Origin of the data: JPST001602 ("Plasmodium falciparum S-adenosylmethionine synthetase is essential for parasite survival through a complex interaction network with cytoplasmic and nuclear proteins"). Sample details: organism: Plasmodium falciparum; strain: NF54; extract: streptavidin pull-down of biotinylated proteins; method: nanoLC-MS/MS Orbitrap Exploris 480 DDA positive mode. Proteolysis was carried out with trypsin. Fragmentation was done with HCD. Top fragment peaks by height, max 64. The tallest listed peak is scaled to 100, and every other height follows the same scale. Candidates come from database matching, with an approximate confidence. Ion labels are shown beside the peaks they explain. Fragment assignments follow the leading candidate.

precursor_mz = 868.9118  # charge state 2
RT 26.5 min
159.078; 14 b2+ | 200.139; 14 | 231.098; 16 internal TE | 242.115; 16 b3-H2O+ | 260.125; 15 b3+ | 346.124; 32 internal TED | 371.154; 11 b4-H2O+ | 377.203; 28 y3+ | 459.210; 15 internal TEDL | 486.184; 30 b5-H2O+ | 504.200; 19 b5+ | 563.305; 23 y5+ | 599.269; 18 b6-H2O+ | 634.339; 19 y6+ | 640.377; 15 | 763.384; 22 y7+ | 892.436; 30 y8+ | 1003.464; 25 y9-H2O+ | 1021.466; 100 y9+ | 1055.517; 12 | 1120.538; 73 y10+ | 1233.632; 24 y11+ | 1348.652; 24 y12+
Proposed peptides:
#1 SATEDLVEEEASVTEK 0.99
Modified residues: none; Elemental formula: C71H117N17O33; Theoretical neutral mass: 1735.8000 Da; Explained intensity: 93%; Cleavages seen: 11 of 15; Measured neutral mass: 1735.809 Da; Order taken from the database: S1-A2, S12-V13, T14-K16